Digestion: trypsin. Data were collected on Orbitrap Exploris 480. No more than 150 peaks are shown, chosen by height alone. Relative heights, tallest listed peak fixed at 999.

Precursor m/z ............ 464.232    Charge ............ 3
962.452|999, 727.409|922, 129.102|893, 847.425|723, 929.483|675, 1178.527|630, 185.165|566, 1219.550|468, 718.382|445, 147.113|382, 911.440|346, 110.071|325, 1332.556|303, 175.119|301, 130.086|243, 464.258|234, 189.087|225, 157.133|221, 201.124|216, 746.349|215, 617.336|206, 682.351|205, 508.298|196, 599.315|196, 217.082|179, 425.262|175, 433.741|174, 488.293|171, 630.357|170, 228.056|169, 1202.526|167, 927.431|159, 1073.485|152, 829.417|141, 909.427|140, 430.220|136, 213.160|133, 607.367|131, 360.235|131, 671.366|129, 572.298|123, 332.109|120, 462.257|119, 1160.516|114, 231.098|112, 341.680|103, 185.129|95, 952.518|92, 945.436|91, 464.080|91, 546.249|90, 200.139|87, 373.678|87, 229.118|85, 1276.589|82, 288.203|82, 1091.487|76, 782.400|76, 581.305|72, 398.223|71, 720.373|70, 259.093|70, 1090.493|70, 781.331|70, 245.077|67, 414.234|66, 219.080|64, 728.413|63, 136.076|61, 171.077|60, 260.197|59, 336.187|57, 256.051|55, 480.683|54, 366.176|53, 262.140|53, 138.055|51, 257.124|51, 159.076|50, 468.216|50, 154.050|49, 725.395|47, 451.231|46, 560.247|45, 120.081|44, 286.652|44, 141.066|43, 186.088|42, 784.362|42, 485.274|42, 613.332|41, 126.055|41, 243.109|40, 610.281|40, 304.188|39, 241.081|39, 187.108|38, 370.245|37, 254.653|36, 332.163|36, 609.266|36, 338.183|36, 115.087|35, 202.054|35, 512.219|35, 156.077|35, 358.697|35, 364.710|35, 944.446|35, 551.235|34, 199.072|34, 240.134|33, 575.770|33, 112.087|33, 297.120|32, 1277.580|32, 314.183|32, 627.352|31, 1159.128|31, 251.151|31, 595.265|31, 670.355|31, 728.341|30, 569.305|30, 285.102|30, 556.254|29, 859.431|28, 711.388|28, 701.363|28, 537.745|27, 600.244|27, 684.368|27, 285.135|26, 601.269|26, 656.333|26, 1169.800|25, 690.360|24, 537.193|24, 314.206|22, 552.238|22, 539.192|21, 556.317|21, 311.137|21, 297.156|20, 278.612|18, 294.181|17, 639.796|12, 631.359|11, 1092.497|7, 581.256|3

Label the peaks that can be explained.
112.09: immonium R-NH3; 175.12: y1; 185.17: a2; 213.16: b2; 314.18: int. QGK; 332.11: int. SED; 360.24: y3; 488.29: y4; 546.25: y9^2+; 581.26: y10-NH3^2+; 617.34: y5; 718.38: y6; 829.42: y7-H2O; 847.43: y7; 944.45: y8-H2O; 962.45: y8; 1073.49: y9-H2O; 1091.49: y9; 1092.50: y9 isotope; 1160.52: y10-H2O; 1178.53: y10

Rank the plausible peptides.
LVSEDETEQGKR (0.99)

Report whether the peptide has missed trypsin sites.
1, C-terminal to K11.

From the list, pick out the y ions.
y1, y3, y4, y5, y6, y7, y8, y9 and y10.